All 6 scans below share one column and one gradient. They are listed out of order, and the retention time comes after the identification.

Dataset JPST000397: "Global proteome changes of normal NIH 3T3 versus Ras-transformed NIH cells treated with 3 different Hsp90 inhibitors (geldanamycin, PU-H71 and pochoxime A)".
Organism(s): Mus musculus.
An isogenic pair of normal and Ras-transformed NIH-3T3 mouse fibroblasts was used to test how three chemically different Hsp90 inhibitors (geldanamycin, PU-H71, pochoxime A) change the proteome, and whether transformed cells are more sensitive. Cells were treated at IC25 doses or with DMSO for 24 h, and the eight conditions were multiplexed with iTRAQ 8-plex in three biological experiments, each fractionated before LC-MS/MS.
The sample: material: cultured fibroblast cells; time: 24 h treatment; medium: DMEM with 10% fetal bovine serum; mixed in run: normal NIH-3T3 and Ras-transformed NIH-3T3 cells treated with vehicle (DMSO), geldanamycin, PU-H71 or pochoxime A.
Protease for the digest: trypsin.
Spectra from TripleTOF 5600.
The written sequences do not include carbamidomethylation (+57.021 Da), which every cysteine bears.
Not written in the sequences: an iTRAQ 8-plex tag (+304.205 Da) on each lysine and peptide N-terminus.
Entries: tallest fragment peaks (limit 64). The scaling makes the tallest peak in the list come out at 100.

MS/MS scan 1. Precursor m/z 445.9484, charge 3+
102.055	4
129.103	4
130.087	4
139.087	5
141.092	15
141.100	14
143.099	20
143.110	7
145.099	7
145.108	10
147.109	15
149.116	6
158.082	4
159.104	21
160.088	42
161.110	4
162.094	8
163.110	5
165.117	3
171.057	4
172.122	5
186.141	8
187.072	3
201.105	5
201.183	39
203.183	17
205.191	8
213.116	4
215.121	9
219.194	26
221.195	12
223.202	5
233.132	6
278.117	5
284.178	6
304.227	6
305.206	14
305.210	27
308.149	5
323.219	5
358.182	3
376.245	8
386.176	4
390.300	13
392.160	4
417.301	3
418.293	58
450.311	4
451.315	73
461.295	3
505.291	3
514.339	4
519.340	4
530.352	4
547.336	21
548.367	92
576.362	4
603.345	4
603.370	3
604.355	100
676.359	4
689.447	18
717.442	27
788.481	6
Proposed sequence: IEGLAPK
Estimated confidence: 99%
Assigned peaks: b3 at 604.36 | y2 at 548.37 | y1 at 451.32 | b1 at 418.29 | b4 at 717.44 | cleaved tag at 305.21 | b2 at 547.34 | a4 at 689.45 | a1 at 390.30 | b5 at 788.48 | a2 at 519.34 | a3 at 576.36 | immonium E at 102.06 | internal-EG at 187.07
Eluted at 25.6 min

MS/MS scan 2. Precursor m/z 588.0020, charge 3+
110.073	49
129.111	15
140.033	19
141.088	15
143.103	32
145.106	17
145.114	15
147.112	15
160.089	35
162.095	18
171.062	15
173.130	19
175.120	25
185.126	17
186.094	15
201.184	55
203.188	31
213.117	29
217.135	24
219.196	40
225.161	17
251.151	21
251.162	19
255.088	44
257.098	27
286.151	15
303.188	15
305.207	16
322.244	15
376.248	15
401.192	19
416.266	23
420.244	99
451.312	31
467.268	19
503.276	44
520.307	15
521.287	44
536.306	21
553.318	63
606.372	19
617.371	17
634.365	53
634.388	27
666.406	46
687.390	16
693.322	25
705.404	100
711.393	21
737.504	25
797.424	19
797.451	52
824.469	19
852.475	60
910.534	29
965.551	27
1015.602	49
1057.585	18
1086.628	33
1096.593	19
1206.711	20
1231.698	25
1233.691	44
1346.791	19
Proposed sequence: DTLAFLMIHLQR
Estimated confidence: 99%
Assigned peaks: b4 at 705.40 | b1 at 420.24 | y4 at 553.32 | b5 at 852.48 | b3 at 634.37 | y6 at 797.45 | immonium H at 110.07 | y5 at 666.41 | b2 at 521.29 | b2-H2O at 503.28 | y7 at 910.53 | b6 at 965.55 | y1 at 175.12 | y3 at 416.27 | internal-IH at 251.15 | a3 at 606.37 | b7 at 1096.59 | y8 at 1057.59 | b4-H2O at 687.39 | y2-NH3 at 286.15
Eluted at 46.5 min

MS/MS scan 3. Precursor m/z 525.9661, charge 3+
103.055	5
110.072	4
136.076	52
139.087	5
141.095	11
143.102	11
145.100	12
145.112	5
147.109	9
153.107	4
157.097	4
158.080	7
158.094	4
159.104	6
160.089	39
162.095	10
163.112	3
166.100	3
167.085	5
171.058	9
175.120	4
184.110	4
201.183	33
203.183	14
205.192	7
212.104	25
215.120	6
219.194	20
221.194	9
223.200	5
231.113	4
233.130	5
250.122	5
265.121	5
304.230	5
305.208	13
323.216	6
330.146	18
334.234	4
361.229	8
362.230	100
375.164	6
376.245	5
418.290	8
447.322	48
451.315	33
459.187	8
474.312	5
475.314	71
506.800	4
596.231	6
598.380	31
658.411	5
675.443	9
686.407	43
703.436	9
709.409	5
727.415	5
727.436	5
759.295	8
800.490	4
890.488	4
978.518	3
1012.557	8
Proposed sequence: GIPNYEFK
Estimated confidence: 99%
Assigned peaks: b1 at 362.23 | b2 at 475.31 | immonium Y at 136.08 | a2 at 447.32 | b4 at 686.41 | y1 at 451.32 | y2 at 598.38 | internal-PN at 212.10 | cleaved tag at 305.21 | internal-PNY at 375.16 | y3 at 727.44 | y3-H2O at 709.41 | a4 at 658.41 | a1 at 334.23 | y4 at 890.49 | b6 at 978.52
Eluted at 28.4 min

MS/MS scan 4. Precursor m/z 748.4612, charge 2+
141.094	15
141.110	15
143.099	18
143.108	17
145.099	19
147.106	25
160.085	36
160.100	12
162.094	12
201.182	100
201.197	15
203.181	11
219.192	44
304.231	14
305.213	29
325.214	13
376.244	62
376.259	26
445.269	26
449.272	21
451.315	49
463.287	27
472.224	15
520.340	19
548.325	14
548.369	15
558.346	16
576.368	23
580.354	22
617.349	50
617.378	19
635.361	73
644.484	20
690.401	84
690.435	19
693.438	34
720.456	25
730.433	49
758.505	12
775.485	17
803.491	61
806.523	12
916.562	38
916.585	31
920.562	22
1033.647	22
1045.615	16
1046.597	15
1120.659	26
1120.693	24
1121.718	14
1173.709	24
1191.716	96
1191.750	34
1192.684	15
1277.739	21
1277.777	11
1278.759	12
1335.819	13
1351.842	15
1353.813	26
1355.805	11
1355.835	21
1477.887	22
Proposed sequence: ASLNLIEK
Estimated confidence: 99%
Assigned peaks: b4 at 690.40 | b1 at 376.24 | b5 at 803.49 | y1 at 451.32 | y3 at 693.44 | b6 at 916.59 | cleaved tag at 305.21 | b2 at 463.29 | b2-H2O at 445.27 | y7 at 1120.69 | b3 at 576.37 | y6 at 1033.65 | y5 at 920.56 | y2 at 580.35 | b3-H2O at 558.35 | b7 at 1045.62 | a3 at 548.37 | y4 at 806.52
Eluted at 28.8 min

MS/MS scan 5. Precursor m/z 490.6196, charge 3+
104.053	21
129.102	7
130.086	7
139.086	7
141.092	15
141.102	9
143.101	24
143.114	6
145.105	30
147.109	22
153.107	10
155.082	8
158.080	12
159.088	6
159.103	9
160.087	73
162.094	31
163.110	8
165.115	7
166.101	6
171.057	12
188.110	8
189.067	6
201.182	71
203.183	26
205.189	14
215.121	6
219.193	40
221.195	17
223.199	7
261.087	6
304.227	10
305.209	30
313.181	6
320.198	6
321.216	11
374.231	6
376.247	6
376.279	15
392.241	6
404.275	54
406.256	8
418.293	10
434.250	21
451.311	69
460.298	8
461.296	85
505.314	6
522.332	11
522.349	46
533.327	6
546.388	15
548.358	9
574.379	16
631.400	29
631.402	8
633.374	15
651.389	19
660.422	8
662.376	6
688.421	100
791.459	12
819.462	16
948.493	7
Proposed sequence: VGLGGMEAK
Estimated confidence: 99%
Assigned peaks: b5 at 688.42 | b2 at 461.30 | y1 at 451.31 | b1 at 404.28 | y2 at 522.35 | cleaved tag at 305.21 | immonium M at 104.05 | y3 at 651.39 | b6 at 819.46 | b3 at 574.38 | a1 at 376.28 | a3 at 546.39 | y3-H2O at 633.37 | a6 at 791.46 | a5 at 660.42 | b4 at 631.40 | b7 at 948.49
Eluted at 23.8 min

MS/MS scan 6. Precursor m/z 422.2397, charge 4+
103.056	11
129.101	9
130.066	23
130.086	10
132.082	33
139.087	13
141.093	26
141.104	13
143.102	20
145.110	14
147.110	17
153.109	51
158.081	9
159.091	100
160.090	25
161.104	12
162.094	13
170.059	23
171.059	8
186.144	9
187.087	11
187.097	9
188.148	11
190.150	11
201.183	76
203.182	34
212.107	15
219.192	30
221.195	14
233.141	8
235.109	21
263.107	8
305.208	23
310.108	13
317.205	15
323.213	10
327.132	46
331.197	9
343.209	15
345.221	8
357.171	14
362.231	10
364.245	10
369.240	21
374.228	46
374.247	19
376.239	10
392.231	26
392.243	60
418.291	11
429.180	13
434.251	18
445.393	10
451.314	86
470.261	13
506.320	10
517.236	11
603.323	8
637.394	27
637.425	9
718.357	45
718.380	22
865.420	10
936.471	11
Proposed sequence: SPNDFALWK
Estimated confidence: 99%
Assigned peaks: immonium W at 159.09 | y1 at 451.31 | b1 at 392.24 | b4 at 718.36 | y2 at 637.39 | cleaved tag at 305.21 | b6 at 936.47 | a1 at 364.25 | b5 at 865.42
Eluted at 36.2 min